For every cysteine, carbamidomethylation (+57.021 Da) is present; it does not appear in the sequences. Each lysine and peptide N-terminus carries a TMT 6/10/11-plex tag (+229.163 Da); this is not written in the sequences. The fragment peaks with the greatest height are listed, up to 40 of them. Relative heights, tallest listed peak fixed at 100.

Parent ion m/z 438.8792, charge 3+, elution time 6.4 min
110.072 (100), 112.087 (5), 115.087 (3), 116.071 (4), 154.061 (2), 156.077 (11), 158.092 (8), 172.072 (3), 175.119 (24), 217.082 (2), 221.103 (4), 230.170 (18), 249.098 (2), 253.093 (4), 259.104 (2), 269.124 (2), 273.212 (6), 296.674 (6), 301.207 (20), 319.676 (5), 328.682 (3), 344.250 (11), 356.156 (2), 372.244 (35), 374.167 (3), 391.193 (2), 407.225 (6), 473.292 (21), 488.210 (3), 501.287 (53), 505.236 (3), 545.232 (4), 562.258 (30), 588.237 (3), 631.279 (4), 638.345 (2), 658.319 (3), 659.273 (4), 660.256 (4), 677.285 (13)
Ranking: {"AAEHN(deam)GNSER": "very high, 99%"}
Modified residues: deamidation on N5; Elemental formula: C49[13C]4H84N17[15N]O21; Share of listed intensity explained: 87%; Species: Homo sapiens; Measured neutral mass: 1313.616 Da
Ions assigned: imm H at 110.072, imm R-NH3 at 112.087, y1-NH3 at 158.092, internal-GN at 172.072, y1 at 175.119, internal-SE at 217.082, intact tag at 230.170, internal-HN(deam) at 253.093, internal-GNS at 259.104, a1 at 273.212, b1 at 301.207, b4++ at 319.676, a2 at 344.250, b2 at 372.244, y3-NH3 at 374.167, y3 at 391.193, a3 at 473.292, y4-NH3 at 488.210, b3 at 501.287, y4 at 505.236, y5-NH3 at 545.232, y5 at 562.258, b4 at 638.345, y6-H2O at 659.273, y6-NH3 at 660.256, y6 at 677.285

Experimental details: Biological source: Homo sapiens. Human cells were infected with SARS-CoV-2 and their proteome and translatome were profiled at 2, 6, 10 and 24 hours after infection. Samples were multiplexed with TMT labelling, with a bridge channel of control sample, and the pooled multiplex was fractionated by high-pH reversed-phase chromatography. enzyme=trypsin. The spectra come from Q Exactive HF, and fragmentation was by HCD.